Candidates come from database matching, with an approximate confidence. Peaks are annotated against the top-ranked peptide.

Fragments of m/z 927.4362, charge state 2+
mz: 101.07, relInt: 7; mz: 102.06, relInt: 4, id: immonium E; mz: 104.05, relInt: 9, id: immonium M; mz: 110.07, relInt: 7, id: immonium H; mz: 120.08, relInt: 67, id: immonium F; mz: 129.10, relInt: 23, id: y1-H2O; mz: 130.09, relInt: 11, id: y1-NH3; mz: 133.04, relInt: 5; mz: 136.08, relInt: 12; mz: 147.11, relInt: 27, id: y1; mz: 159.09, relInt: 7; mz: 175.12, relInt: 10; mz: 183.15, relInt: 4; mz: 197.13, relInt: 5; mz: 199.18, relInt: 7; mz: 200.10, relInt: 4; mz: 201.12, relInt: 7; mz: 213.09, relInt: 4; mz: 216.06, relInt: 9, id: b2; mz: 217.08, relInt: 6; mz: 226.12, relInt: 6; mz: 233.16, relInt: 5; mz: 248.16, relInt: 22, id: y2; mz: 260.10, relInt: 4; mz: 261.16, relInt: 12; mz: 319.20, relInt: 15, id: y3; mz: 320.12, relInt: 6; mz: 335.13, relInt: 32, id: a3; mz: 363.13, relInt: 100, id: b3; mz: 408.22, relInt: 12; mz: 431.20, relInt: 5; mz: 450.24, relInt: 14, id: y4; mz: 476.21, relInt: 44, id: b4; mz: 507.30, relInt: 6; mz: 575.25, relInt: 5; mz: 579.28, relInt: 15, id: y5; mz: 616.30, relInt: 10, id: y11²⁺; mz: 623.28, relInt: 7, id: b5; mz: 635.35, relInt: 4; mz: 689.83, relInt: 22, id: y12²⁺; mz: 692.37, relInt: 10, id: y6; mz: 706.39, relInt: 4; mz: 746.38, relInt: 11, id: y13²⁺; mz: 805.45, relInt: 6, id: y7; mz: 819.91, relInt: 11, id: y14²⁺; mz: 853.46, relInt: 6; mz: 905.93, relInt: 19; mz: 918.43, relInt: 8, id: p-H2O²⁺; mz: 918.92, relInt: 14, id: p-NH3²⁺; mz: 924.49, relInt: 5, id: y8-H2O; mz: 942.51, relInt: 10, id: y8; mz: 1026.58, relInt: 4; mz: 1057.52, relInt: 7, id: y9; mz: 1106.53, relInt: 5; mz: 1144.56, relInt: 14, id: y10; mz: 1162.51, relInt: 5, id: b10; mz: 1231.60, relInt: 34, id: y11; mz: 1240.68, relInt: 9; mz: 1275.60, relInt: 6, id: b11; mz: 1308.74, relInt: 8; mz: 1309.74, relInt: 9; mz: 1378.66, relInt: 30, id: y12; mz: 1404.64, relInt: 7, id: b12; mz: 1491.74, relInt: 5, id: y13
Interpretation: (+43.01)-GDFLFSSDHLIEMATK (99%)
PTMs: carbamylation on the N-terminus; Molecular formula: C82H124N20O27S; Precursor mass error: -4.7 ppm; Protein match: Unconventional myosin-Ib (MYO1B, O43795); Neutral mass: 1852.858 Da; Order not fixed by the main ion series: G1-D2

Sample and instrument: Species of origin: Homo sapiens. Sample details: material: cell line; strain: 59M. Proteins were cut into peptides with trypsin. Fragmentation: HCD.